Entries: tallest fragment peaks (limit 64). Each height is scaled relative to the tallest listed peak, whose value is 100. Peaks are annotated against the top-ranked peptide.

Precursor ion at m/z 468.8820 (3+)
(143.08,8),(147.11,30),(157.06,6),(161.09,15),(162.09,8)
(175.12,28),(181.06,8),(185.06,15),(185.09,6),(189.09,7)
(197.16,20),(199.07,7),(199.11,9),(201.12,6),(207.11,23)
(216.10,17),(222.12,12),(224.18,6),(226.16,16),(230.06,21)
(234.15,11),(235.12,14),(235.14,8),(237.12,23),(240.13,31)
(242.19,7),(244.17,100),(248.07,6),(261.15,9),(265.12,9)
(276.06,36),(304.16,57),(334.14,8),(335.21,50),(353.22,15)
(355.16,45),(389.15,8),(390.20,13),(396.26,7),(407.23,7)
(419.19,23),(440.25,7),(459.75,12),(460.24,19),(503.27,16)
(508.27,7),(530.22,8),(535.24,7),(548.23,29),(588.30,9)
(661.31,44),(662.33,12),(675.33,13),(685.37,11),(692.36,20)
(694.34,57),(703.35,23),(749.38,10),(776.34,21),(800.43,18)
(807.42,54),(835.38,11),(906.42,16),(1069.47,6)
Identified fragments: 147.11 [y1 +K], 261.15 [y2 +N], 390.20 [y3 +E], 835.38 [y7], 906.42 [y8 +A], 1069.47 [y9 +Y], 535.24 [y9²⁺], 207.11 [a2]
First choice: FSTYASDKDENK (probable, 90%)
Modifications: none
Calculated monoisotopic mass: 1403.6205 Da
Intensity explained: 10%
Observed mass: 1403.624 Da
Looks chimeric with: C[Carbamidomethyl]DLEDER [z=2] - 175.12 [y1], 276.06 [b2], 304.16 [y2], 389.15 [b3], 419.19 [y3], 548.23 [y4], 661.31 [y5], 776.34 [y6]

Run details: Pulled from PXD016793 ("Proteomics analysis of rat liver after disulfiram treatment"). organism=Rattus norvegicus. The sample: strain: Sprague-Dawley; material: liver; treatment: none (standard diet alone); dose: 0 mg/kg body weight; medium: standard diet; time: 12 weeks. Digestion: trypsin. The instrument was Q Exactive, and the fragmentation method was HCD.